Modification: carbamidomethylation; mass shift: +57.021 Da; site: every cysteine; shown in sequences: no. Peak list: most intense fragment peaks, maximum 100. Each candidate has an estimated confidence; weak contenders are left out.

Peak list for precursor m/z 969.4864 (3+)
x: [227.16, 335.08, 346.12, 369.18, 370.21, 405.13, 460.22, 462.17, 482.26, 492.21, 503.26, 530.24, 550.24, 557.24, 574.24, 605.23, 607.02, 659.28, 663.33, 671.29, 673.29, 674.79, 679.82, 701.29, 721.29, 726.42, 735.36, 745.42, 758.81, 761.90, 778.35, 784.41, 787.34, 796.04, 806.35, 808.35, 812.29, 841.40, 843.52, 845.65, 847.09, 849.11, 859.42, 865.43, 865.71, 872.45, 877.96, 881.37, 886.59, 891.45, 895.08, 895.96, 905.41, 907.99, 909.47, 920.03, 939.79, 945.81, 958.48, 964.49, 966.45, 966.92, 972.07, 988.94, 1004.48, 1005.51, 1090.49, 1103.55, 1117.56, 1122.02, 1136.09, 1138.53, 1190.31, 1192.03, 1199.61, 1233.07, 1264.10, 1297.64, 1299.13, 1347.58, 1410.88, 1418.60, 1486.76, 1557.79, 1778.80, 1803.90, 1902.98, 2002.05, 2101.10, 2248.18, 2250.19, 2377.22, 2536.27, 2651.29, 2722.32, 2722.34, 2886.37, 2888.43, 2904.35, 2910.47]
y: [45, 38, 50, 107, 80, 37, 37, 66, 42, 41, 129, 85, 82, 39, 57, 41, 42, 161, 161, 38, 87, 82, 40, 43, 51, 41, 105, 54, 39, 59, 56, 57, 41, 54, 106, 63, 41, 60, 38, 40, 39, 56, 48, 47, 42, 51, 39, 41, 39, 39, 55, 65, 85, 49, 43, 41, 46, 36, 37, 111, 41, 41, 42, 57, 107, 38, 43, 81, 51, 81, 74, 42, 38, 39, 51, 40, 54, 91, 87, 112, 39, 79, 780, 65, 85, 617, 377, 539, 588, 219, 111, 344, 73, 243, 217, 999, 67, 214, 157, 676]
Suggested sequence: AIAGGCEFVVVPEVEFSREDLVNEIK
Confidence in the match: 0.90
Close rivals: none in contention
Molecular formula: C129H204N32O42S
Backbone bonds with an ion: 11 of 25
Termini: one end was not made by the enzyme
Ion assignments: {"b5": 370.21, "b6": 530.24, "b7": 659.28, "b8": 806.35, "b9": 905.41, "y25^3": 945.81, "b10": 1004.48, "b11": 1103.55, "y22^2": 1297.64, "y15": 1803.90, "y16": 1902.98, "y17": 2002.05, "y18": 2101.10, "y19": 2248.18, "y20": 2377.22, "y23": 2651.29, "y24": 2722.34}

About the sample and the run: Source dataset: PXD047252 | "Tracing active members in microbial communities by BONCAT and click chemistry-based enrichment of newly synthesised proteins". Species in the dataset: Saccharomyces cerevisiae and Escherichia coli str. K-12 substr. W3110. Conditions of this sample: extract: newly synthesised protein eluate (amino acid-blocked streptavidin beads). The proteins had been digested by trypsin. Recorded on Bruker Daltonics timsTOF series.